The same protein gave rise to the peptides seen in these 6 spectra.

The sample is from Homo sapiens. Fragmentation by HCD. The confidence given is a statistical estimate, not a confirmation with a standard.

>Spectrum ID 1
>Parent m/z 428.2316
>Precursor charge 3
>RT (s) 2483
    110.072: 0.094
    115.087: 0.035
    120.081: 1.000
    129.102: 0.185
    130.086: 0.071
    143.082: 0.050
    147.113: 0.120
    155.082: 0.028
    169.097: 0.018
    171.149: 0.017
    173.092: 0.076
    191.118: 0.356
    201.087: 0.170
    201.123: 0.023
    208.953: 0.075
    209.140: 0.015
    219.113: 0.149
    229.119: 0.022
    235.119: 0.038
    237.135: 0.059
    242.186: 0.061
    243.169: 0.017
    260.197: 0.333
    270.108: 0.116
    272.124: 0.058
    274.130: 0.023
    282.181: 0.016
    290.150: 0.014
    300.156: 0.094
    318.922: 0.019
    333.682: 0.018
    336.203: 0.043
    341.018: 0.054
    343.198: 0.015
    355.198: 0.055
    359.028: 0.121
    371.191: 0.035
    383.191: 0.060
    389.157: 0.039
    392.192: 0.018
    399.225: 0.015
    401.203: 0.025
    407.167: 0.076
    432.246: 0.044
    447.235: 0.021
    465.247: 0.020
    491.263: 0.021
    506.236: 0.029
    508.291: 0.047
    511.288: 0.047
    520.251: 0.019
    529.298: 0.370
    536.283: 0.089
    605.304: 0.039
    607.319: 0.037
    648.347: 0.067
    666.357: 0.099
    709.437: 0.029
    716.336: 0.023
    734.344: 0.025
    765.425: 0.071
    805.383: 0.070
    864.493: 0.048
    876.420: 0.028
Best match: FAAEVVHPGDLK
Estimated confidence: 99%
Fragment annotation: 110.072 [immonium H], 115.087 [internal AA-28], 120.081 [immonium F], 129.102 [y1-18], 130.086 [y1-17], 143.082 [internal AA], 147.113 [y1], 155.082 [internal PG], 173.092 [internal AE-28], 191.118 [a2], 201.087 [internal AE], 201.123 [internal EV-28], 209.140 [internal VH-28], 219.113 [b2], 229.119 [internal EV], 235.119 [internal HP], 237.135 [internal VH], 242.186 [y2-18], 243.169 [y2-17], 260.197 [y2], 270.108 [internal PGD], 272.124 [internal AAE], 290.150 [b3], 300.156 [internal AEV], 333.682 [y6^2], 336.203 [internal VVH], 371.191 [internal AAEV], 383.191 [internal PGDL], 399.225 [internal AEVV], 407.167 [internal HPGD], 432.246 [y4], 465.247 [internal EVVH], 511.288 [y5-18], 529.298 [y5], 648.347 [y6-18], 666.357 [y6], 765.425 [y7], 864.493 [y8]

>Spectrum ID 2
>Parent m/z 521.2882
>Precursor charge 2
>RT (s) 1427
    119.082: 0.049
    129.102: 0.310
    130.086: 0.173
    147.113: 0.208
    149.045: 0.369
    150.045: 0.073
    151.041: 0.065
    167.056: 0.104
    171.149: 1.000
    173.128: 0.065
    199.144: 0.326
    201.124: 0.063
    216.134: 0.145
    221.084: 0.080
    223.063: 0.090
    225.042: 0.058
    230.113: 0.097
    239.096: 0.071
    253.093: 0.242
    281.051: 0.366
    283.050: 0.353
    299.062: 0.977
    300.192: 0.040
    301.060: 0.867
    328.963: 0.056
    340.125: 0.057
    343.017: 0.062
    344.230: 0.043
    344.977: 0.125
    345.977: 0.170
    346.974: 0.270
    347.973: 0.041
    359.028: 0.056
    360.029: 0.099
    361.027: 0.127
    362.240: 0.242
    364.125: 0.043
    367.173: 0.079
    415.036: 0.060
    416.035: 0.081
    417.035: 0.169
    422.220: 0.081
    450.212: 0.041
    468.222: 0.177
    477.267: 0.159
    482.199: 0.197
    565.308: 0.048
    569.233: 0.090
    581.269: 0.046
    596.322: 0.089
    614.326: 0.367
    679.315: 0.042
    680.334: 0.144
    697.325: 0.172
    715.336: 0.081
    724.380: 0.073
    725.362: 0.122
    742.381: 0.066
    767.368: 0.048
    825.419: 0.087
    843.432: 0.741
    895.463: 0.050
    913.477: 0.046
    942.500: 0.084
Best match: VVTQHDSKK
Estimated confidence: 99%
Fragment annotation: 129.102 [y1-18], 130.086 [y1-17], 147.113 [y1], 171.149 [a2], 199.144 [b2], 300.192 [b3], 340.125 [internal HDS], 344.230 [y3-18], 362.240 [y3], 367.173 [internal TQH], 422.220 [y7^2], 468.222 [internal HDSK], 477.267 [y4], 482.199 [internal TQHD], 565.308 [b5], 614.326 [y5], 680.334 [b6], 724.380 [y6-18], 725.362 [y6-17], 742.381 [y6], 767.368 [b7], 825.419 [y7-18], 843.432 [y7], 895.463 [b8], 942.500 [y8]

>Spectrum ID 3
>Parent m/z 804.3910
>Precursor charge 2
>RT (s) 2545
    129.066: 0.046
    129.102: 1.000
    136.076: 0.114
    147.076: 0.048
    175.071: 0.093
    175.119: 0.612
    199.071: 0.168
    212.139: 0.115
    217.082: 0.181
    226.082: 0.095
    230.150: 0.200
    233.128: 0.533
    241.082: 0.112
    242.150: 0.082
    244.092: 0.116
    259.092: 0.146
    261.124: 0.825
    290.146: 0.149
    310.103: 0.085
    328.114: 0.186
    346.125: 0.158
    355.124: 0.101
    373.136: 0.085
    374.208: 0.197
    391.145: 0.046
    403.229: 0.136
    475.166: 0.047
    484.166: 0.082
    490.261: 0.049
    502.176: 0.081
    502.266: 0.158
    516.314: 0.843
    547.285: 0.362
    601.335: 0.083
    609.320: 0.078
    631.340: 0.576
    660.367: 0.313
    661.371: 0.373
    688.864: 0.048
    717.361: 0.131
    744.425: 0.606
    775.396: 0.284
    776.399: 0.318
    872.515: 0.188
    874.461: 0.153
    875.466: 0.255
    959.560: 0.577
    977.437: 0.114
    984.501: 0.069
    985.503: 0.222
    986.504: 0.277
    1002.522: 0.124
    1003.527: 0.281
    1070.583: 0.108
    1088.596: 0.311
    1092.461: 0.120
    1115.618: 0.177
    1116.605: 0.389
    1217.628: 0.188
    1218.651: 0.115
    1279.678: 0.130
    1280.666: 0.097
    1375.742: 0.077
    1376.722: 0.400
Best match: SSSEEESKIDLLDR
Estimated confidence: 99%
Fragment annotation: 147.076 [a2], 175.071 [b2], 175.119 [y1], 244.092 [b3-18], 290.146 [y2], 328.114 [internal SEE-18], 346.125 [internal SEE], 373.136 [b4-18], 391.145 [b4], 403.229 [y3], 475.166 [internal SEEE], 502.176 [b5-18], 516.314 [y4], 609.320 [y10^2], 631.340 [y5], 717.361 [y12^2], 744.425 [y6], 872.515 [y7], 959.560 [y8], 977.437 [b9], 1070.583 [y9-18], 1088.596 [y9], 1092.461 [b10], 1217.628 [y10]

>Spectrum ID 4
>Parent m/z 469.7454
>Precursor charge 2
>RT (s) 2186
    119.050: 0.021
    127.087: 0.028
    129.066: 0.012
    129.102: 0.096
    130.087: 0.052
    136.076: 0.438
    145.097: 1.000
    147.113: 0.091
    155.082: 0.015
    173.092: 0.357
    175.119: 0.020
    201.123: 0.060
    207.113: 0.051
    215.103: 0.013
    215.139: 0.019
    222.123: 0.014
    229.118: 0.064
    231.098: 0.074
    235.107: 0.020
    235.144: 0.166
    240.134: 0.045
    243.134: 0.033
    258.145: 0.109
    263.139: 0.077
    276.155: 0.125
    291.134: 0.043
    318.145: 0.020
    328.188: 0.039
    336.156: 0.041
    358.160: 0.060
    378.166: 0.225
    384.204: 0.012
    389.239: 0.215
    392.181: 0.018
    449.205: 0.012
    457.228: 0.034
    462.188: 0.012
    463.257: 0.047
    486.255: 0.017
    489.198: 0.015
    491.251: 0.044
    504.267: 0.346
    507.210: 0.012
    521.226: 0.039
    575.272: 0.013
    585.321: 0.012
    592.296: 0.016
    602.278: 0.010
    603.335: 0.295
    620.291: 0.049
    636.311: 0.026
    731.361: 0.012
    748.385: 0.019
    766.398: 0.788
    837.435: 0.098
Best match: TAYVDLEK
Estimated confidence: 99%
Fragment annotation: 129.102 [y1-18], 130.087 [y1-17], 136.076 [immonium Y], 145.097 [a2], 147.113 [y1], 155.082 [b2-18], 173.092 [b2], 201.123 [internal DL-28], 207.113 [internal AY-28], 215.103 [internal VD], 215.139 [internal LE-28], 229.118 [internal DL], 235.107 [internal AY], 235.144 [internal YV-28], 243.134 [internal LE], 258.145 [y2-18], 263.139 [internal YV], 276.155 [y2], 318.145 [b3-18], 328.188 [internal VDL], 336.156 [b3], 358.160 [internal DLE], 378.166 [internal YVD], 389.239 [y3], 449.205 [internal AYVD], 457.228 [internal VDLE], 486.255 [y4-18], 491.251 [internal YVDL], 504.267 [y4], 585.321 [y5-18], 603.335 [y5], 748.385 [y6-18], 766.398 [y6], 837.435 [y7]

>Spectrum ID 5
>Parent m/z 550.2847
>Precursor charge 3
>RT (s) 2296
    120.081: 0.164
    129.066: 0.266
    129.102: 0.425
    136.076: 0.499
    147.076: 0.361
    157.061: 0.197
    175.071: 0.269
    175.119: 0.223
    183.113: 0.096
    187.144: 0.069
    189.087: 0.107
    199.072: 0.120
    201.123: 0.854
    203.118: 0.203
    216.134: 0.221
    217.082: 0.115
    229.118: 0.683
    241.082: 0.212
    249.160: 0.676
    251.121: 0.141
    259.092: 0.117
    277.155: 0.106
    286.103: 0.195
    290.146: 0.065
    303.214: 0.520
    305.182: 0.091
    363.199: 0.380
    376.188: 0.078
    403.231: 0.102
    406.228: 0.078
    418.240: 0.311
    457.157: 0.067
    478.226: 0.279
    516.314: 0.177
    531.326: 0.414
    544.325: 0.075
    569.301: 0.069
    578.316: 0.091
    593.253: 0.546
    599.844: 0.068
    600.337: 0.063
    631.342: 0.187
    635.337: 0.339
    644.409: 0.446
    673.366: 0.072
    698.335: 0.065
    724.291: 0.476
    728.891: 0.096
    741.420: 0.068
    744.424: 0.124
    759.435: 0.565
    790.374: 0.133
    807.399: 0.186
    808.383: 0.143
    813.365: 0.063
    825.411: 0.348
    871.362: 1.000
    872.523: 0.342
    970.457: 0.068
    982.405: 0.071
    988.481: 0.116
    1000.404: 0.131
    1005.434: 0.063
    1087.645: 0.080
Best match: SSEEESKIDLLDRK
Estimated confidence: 99%
Fragment annotation: 129.102 [y1-18], 147.076 [a2], 157.061 [b2-18], 175.071 [b2], 286.103 [b3-18], 303.214 [y2], 418.240 [y3], 531.326 [y4], 544.325 [y9^2], 599.844 [y10-18^2], 600.337 [y10-17^2], 644.409 [y5], 673.366 [y11^2], 728.891 [y12-18^2], 741.420 [y6-18], 759.435 [y6], 872.523 [y7], 1005.434 [b9], 1087.645 [y9]

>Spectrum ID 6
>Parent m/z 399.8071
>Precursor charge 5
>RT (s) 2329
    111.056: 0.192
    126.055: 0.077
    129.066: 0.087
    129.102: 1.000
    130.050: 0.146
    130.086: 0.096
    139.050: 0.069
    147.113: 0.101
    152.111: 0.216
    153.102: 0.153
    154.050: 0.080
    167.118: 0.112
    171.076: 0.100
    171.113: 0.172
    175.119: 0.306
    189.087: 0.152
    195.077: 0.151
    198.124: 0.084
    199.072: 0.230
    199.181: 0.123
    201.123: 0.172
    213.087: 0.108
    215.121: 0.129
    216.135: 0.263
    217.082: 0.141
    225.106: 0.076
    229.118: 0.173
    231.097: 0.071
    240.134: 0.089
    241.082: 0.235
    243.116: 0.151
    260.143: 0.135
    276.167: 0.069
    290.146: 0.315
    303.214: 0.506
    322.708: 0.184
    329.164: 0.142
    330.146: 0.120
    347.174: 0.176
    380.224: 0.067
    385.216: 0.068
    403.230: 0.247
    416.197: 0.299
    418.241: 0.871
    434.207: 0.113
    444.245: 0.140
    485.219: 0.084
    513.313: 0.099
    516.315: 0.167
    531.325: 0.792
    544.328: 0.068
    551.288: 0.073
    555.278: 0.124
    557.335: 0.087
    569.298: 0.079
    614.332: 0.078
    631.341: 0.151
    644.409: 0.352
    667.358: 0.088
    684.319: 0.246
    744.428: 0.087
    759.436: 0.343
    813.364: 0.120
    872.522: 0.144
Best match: KMSSSEEESKIDLLDRK
Estimated confidence: 99%
Fragment annotation: 129.102 [y1-18], 130.086 [y1-17], 147.113 [y1], 152.111 [y2^2], 189.087 [internal SE-28], 198.124 [internal SK-18], 199.072 [internal SE-18], 201.123 [internal ID-28], 216.135 [internal SK], 217.082 [internal SE], 229.118 [internal ID], 243.116 [b2-17], 260.143 [b2], 303.214 [y2], 322.708 [y5^2], 329.164 [b3-18], 330.146 [b3-17], 347.174 [b3], 380.224 [y6^2], 416.197 [b4-18], 418.241 [y3], 434.207 [b4], 444.245 [internal SKID], 513.313 [y4-18], 531.325 [y4], 544.328 [y9^2], 644.409 [y5], 759.436 [y6], 872.522 [y7]

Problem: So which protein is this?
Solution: Tyrosine--tRNA ligase, cytoplasmic (YARS1, P54577).

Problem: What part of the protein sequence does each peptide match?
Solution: VVTQHDSKK (139-147), KMSSSEEESKIDLLDRK (222-238), SSSEEESKIDLLDR (224-237), SSEEESKIDLLDRK (225-238), TAYVDLEK (290-297), FAAEVVHPGDLK (299-310).

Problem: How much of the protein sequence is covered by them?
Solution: Coverage: 46 of 528 residues, 9%.